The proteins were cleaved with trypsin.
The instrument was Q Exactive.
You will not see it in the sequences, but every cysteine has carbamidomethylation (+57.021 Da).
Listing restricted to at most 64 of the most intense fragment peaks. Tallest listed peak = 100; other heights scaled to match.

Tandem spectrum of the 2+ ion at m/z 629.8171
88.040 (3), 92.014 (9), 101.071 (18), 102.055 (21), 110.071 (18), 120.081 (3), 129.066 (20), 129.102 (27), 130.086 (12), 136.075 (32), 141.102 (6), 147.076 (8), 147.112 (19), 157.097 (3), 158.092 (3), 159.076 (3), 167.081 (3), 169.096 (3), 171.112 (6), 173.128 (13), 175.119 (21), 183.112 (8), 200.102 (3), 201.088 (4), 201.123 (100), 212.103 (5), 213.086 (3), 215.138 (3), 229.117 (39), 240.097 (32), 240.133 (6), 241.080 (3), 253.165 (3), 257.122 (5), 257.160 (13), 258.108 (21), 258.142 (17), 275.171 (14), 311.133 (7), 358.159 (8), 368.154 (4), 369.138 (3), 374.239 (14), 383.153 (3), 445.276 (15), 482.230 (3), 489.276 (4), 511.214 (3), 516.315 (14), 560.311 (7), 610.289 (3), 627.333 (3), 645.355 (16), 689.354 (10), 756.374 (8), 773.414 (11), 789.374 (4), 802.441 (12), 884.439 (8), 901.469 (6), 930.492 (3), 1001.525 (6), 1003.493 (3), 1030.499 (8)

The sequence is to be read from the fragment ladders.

Precursor: m/z 629.8171; charge: 2+; neutral mass: 1257.620 Da.

y fragments, read from the C-terminus, starting with one water and one proton (19.018):
y1 147.112: +128.094 = K
y2 275.171: +128.059 = Q
y3 374.239: +99.068 = V
y4 445.276: +71.037 = A
y5 516.315: +71.039 = A
y6 645.355: +129.040 = E
y7 773.414: +128.059 = Q
y8 901.469: +128.055 = Q
The whole peptide (MH+) lies 357.16 above the last y ion, matching a gap (residues unknown)

b series, N-terminal residue first, counted from a proton (1.007):
b2 229.117: +228.110 = a gap consistent with D + L/I, or E + V, or M + P
b3 358.159: +129.042 = E

Putting the steps together: <gap 228.110>EQQEAAVQK. This is not a full sequence.

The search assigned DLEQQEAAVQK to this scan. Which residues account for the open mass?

- DL: calculated 228.111, observed 228.110
Whole peptide: calculated 1257.620 Da, measured 1257.620.

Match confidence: very high
Fragment assignments:
y1	147.11
y2	275.17
y3	374.24
y4	445.28
y5	516.32
y6	645.36
y7	773.41
y8	901.47
b2	229.12
b3	358.16
y1-H2O	129.10
y1-NH3	130.09
y2-H2O	257.16
y2-NH3	258.14
y8-NH3	884.44
a1	88.04
a2	201.12
int(AV)	171.11
int(EA)	201.09
int(EQ-H2O)	240.10
int(QQ)	257.12
int(EQ)	258.11
immonium Q	101.07
immonium E	102.06